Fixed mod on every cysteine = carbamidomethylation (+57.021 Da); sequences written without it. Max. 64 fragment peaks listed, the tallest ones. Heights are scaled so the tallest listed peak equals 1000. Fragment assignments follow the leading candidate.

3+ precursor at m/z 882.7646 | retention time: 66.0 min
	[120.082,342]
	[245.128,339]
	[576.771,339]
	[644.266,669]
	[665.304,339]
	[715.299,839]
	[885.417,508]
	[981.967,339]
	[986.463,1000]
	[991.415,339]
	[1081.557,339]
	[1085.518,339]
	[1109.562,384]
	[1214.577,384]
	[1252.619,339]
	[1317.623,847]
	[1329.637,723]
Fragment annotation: 885.417 [y8], 986.463 [y9], 1085.518 [y10], 1329.637 [y12], 644.266 [b5], 715.299 [b6], 1317.623 [b12], 245.128 [y2-17], 1214.577 [y11-18], 576.771 [b11-18^2+], 120.082 [immonium F]
Putative peptide: [Acetyl]-AETHYAPLSSAFPFVTSYQTGSSR
How sure: fairly confident
Other possibilities: n/a
Formula: C119H172N30O39
Error: +12.1 ppm
Cleavages seen: 6 of 23
Measured neutral mass: 2645.272 Da

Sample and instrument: The analysed material came from Mus musculus. Experimental condition: material: liver. Proteins were cut into peptides with trypsin. Instrument: TripleTOF 5600.